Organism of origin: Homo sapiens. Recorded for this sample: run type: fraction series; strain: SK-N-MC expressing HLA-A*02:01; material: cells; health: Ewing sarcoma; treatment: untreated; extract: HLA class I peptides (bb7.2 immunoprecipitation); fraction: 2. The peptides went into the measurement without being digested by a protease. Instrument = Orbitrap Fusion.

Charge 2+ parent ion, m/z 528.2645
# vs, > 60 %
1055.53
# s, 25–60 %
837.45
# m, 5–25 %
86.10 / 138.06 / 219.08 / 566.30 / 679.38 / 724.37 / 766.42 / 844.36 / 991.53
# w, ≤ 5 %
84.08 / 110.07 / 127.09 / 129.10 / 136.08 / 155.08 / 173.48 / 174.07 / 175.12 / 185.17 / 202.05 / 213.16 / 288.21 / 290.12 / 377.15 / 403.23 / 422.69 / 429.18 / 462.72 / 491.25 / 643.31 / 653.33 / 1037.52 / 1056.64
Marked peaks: 288.21: y2, 403.23: y3, 566.30: y4, 679.38: y5, 766.42: y6, 837.45: y7, 219.08: b2, 290.12: b3, 377.15: b4, 462.72: b8++, 155.08: b2-CH4SO, 1055.53: parent, 86.10: imm. L/I, 136.08: imm. Y
Sequence: AM(ox)ASLYDRI
Assignment confidence: very high, 99%
PTMs: oxidation on M2
Elemental formula: C45H74N12O15S
Backbone bonds with an ion: 7 of 8
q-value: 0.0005
Residues the ladder does not order: A1-M2